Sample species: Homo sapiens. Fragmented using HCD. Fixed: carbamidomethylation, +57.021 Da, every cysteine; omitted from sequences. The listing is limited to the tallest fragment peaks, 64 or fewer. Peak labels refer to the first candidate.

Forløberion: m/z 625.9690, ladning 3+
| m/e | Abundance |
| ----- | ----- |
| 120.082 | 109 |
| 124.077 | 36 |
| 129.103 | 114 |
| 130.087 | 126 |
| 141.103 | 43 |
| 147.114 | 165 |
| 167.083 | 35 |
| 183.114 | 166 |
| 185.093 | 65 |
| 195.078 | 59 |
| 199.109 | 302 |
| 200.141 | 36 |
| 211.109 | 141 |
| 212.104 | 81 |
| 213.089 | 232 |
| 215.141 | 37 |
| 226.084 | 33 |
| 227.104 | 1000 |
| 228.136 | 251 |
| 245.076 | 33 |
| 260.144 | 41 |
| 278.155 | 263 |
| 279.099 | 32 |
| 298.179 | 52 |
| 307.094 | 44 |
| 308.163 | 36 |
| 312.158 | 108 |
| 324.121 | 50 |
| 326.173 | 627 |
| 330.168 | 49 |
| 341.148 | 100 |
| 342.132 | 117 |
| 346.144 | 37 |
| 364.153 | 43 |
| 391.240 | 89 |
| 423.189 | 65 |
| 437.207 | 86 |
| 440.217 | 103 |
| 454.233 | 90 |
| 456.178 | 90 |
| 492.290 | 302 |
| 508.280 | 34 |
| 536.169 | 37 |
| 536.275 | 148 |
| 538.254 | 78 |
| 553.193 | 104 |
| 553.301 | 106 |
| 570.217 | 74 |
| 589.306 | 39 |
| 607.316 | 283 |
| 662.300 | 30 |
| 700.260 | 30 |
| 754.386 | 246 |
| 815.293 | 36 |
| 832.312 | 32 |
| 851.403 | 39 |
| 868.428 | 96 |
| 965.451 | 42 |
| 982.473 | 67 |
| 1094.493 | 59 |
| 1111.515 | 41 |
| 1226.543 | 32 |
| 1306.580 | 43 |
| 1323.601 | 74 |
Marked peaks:
- y1 +K, 147.114
- y2 +M, 278.155
- y3 +L, 391.240
- y4 +T, 492.290
- y5 +D, 607.316
- y6 +F, 754.386
- y7 +N, 868.428
- y8 +N, 982.473
- y9 +E, 1111.515
- y10 +D, 1226.543
- y11 +P, 1323.601
- y11++, 662.300
- b2 +IN, 228.136
- b4 +PE, 454.233
- b5 +V, 553.301
- y1-H2O, 129.103
- y1-NH3, 130.087
- y2-H2O, 260.144
- y5-H2O, 589.306
- y7-NH3, 851.403
- y8-NH3, 965.451
- y9-NH3, 1094.493
- y11-NH3, 1306.580
- b2-NH3, 211.109
- b3-NH3, 308.163
- b4-NH3, 437.207
- b5-NH3, 536.275
- a2, 200.141
- internal PD-CO, 185.093
- internal PE-CO, 199.109
- internal NP, 212.104
- internal PD, 213.089
- internal TL, 215.141
- internal PE, 227.104
- internal DE, 245.076
- internal VPD, 312.158
- internal PDE-H2O, 324.121
- internal PEV, 326.173
- internal DTL, 330.168
- internal NPE, 341.148
- internal PDE, 342.132
- internal FDT-H2O, 346.144
- internal FDT, 364.153
- internal NPEV, 440.217
- internal PDEN, 456.178
- internal PEVPD, 538.254
- internal PDENN, 570.217
- immonium F, 120.082
Top hit: INPEVPDENNFDTLMK, probability 99%
Modifications: none
Formula: C81H126N20O29S
Mass error: +7.0 ppm
Bond coverage: 13 of 15
Source protein: Tectonic-1 (TCTN1, Q2MV58)
Order not fixed by the main ion series: I1-N2, P3-E4